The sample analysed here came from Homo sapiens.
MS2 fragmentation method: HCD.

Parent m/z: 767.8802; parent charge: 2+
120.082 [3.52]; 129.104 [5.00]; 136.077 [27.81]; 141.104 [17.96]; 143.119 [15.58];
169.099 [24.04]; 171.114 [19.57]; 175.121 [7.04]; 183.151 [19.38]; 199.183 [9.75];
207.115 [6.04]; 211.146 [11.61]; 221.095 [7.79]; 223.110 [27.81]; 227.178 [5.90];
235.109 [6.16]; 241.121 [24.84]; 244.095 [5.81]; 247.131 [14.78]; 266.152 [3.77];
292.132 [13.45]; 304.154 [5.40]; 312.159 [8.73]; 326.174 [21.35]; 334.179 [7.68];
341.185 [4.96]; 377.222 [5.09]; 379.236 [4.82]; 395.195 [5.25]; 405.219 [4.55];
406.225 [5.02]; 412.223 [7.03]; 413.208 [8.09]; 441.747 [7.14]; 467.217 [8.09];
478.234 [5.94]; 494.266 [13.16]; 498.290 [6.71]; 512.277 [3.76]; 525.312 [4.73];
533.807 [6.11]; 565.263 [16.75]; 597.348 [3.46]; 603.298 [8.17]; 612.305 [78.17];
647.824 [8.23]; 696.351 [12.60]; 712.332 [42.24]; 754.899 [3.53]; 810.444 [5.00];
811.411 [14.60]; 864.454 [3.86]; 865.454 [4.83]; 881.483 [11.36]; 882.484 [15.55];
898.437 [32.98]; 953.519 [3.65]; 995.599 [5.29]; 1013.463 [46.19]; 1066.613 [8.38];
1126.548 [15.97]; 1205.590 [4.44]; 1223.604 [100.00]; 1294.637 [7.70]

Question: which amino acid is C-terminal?
Residue: arginine (R).

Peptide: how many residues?
Residue count: 14.

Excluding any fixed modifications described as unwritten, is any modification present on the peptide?
Yes, it bears acetylation on the N-terminus.

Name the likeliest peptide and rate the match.
1) (ac)-TPAPLDSVFSSSER - 0.99

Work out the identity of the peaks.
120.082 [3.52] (imm F); 129.104 [5.00] (?); 136.077 [27.81] (?); 141.104 [17.96] (int. PA-CO); 143.119 [15.58] (?);
169.099 [24.04] (int. PA); 171.114 [19.57] (?); 175.121 [7.04] (y1); 183.151 [19.38] (int. PL-CO); 199.183 [9.75] (?);
207.115 [6.04] (int. FS-CO); 211.146 [11.61] (int. PL); 221.095 [7.79] (?); 223.110 [27.81] (b2-H2O); 227.178 [5.90] (?);
235.109 [6.16] (int. FS); 241.121 [24.84] (b2); 244.095 [5.81] (?); 247.131 [14.78] (?); 266.152 [3.77] (int. PAP);
292.132 [13.45] (?); 304.154 [5.40] (?); 312.159 [8.73] (b3); 326.174 [21.35] (int. PLD); 334.179 [7.68] (int. SVF);
341.185 [4.96] (?); 377.222 [5.09] (?); 379.236 [4.82] (int. PAPL); 395.195 [5.25] (?); 405.219 [4.55] (?);
406.225 [5.02] (?); 412.223 [7.03] (?); 413.208 [8.09] (int. PLDS); 441.747 [7.14] (?); 467.217 [8.09] (?);
478.234 [5.94] (y4); 494.266 [13.16] (int. PAPLD); 498.290 [6.71] (?); 512.277 [3.76] (int. PLDSV); 525.312 [4.73] (?);
533.807 [6.11] (?); 565.263 [16.75] (y5); 597.348 [3.46] (?); 603.298 [8.17] (y11-H2O^2+); 612.305 [78.17] (y11^2+);
647.824 [8.23] (y12^2+); 696.351 [12.60] (y13^2+); 712.332 [42.24] (y6); 754.899 [3.53] (?); 810.444 [5.00] (?);
811.411 [14.60] (?); 864.454 [3.86] (?); 865.454 [4.83] (?); 881.483 [11.36] (?); 882.484 [15.55] (?);
898.437 [32.98] (y8); 953.519 [3.65] (?); 995.599 [5.29] (?); 1013.463 [46.19] (y9); 1066.613 [8.38] (?);
1126.548 [15.97] (y10); 1205.590 [4.44] (y11-H2O); 1223.604 [100.00] (y11); 1294.637 [7.70] (y12)

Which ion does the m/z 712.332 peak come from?
m/z 712.332 is assigned as y6, that is, the last 6 residues (FSSSER), charge 1+.

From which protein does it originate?
Vitamin K-dependent protein C (PROC, P04070), residues 19 to 32.

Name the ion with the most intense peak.
The peak at m/z 1223.604 is y11: the last 11 residues (PLDSVFSSSER), charge 1+.

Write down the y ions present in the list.
y1, y4, y5, y6, y8, y9, y10, y11, y12 and y13.